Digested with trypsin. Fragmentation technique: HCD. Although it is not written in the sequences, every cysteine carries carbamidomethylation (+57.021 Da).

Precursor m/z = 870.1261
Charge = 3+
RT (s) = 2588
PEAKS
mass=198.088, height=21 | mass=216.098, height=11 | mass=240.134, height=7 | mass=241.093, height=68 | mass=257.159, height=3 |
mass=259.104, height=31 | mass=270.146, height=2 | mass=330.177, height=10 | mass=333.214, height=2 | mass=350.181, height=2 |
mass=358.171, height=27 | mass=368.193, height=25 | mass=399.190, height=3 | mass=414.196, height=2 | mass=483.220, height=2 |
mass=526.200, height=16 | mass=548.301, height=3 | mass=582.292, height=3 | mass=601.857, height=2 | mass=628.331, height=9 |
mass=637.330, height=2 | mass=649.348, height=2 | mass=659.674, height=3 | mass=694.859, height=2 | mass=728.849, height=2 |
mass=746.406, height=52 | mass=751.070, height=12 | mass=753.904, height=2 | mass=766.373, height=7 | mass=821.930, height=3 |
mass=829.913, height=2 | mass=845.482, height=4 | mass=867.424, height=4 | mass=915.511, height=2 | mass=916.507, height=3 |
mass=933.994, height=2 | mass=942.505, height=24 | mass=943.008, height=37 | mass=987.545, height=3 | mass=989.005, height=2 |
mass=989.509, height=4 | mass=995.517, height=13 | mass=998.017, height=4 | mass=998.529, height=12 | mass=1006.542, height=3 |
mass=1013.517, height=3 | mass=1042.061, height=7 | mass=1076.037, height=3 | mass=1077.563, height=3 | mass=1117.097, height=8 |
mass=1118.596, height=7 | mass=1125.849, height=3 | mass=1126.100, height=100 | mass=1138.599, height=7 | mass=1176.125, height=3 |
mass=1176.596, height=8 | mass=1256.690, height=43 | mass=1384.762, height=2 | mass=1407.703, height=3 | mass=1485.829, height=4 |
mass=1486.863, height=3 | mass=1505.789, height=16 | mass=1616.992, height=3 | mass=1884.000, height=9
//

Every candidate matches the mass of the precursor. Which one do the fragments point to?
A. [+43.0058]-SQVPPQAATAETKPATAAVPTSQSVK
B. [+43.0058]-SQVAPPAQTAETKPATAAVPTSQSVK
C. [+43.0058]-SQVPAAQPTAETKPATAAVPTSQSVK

Option C, [+43.0058]-SQVPAAQPTAETKPATAAVPTSQSVK. Compare the matched b and y ions: 15 for A, 15 for B and 19 for C.

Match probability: 99%
Annotation:
1126.100: y23²⁺
241.093: b2-H2O
746.406: y7
1256.690: y13
943.008: y19²⁺ M+1
259.104: b2
358.171: b3
368.193: int. PAAQ
942.505: y19²⁺
198.088: int. SQ-H2O
751.070: y23³⁺
216.098: int. SQ
330.177: a3
628.331: int. PTAETK
1884.000: y19
1117.097: y23-H2O²⁺
240.134: int. PAA
1042.061: y21²⁺
1138.599: b23²⁺
998.017: y20-NH3²⁺
1485.829: y15
845.482: y8
987.545: y10
916.507: y9
399.190: int. PTAE
1077.563: y22²⁺
548.301: y5
1006.542: y20²⁺
649.348: y6
1384.762: y14
333.214: y3
414.196: int. PTSQ
270.146: int. PTA
933.994: y19-NH3²⁺